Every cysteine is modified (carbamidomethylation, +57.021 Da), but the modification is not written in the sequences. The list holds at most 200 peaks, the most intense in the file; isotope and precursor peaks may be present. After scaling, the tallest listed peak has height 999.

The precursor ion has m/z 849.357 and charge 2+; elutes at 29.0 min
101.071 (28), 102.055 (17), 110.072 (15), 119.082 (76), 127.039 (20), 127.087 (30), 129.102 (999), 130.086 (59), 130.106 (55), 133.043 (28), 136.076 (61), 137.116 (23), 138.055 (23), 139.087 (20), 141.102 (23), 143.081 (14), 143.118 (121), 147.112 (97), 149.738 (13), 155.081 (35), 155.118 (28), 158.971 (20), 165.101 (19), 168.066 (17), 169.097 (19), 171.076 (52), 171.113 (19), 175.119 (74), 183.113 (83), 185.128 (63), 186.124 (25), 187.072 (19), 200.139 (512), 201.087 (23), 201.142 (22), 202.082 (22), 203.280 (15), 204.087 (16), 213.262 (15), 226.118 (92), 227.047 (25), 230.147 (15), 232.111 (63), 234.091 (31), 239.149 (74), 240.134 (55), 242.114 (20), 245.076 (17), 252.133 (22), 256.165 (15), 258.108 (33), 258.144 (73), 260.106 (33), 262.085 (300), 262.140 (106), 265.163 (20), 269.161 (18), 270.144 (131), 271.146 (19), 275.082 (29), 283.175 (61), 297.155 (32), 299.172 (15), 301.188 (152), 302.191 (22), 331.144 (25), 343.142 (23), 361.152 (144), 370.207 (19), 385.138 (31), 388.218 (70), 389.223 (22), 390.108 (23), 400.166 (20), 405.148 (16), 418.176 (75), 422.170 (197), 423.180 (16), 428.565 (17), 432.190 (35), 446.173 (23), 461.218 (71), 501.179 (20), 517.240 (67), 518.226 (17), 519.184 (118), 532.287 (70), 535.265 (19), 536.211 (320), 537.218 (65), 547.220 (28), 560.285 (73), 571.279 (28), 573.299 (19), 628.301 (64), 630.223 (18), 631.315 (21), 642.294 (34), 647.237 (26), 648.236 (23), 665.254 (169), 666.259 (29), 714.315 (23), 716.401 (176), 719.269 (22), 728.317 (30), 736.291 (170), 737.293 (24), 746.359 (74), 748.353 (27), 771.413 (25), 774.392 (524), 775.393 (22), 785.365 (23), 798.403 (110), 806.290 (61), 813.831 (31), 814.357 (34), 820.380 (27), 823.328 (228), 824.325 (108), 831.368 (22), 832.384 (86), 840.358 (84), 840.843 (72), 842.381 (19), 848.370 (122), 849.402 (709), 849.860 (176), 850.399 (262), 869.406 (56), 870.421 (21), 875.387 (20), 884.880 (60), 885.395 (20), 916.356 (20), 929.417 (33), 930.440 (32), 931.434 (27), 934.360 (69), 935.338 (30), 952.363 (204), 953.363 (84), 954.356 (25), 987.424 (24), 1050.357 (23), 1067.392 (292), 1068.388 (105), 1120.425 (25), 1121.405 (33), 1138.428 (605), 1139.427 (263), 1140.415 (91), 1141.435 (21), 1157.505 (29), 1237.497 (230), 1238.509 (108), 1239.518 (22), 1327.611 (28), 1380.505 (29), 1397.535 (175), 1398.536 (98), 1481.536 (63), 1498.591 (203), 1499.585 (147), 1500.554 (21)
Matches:
1. AKTCVADESAENCDK - 99%
Modified residues: only the fixed ones
Theoretical neutral mass: 1696.7033 Da
Backbone bonds with an ion: 14 of 14
Protein match: Albumin (ALB, P02768)
Position in protein: 74-88
Order not shown by the fragments: none
Annotated peaks:
mz,ion
102.055,imm E
129.102,y1-H2O
130.086,y1-NH3
130.106,y1-H2O isotope
133.043,imm C(cam)
143.118,internal VA-CO
147.112,y1
171.113,internal VA
183.113,b2-NH3
187.072,internal AD
200.139,b2
201.087,internal AE
201.142,b2 isotope
230.147,internal KT
232.111,internal CV-CO
234.091,internal TC-CO
245.076,internal DE
260.106,internal CV
262.085,internal TC
262.140,y2
275.082,internal NC
283.175,b3-H2O
301.188,b3
302.191,b3 isotope
331.144,internal CVA
343.142,internal TCV-H2O
361.152,internal TCV
390.108,internal NCD
405.148,y3-NH3
422.170,y3
432.190,internal TCVA
446.173,internal CVAD
461.218,b4
517.240,b10(2+)
519.184,y4-NH3
532.287,a5
536.211,y4
537.218,y4 isotope
560.285,b5
631.315,b6
647.237,y5-H2O
665.254,y5
666.259,y5 isotope
719.269,y6-NH3
736.291,y6
737.293,y6 isotope
746.359,b7
806.290,y7-NH3
813.831,y14(2+)
823.328,y7
824.325,y7 isotope
840.358,prec-H2O(2+)
840.843,prec-NH3(2+)
875.387,b8
934.360,y8-H2O
935.338,y8-NH3
952.363,y8
953.363,y8 isotope
1050.357,y9-NH3
1067.392,y9
1068.388,y9 isotope
1120.425,y10-H2O
1121.405,y10-NH3
1138.428,y10
1139.427,y10 isotope
1237.497,y11
1238.509,y11 isotope
1239.518,y11 2nd isotope
1380.505,y12-NH3
1397.535,y12
1398.536,y12 isotope
1481.536,y13-NH3
1498.591,y13
1499.585,y13 isotope

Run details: The material is from Homo sapiens. Sample details: material: breast tumour tissue (FFPE) spiked with super-SILAC mix. Note that fragmentation was by HCD.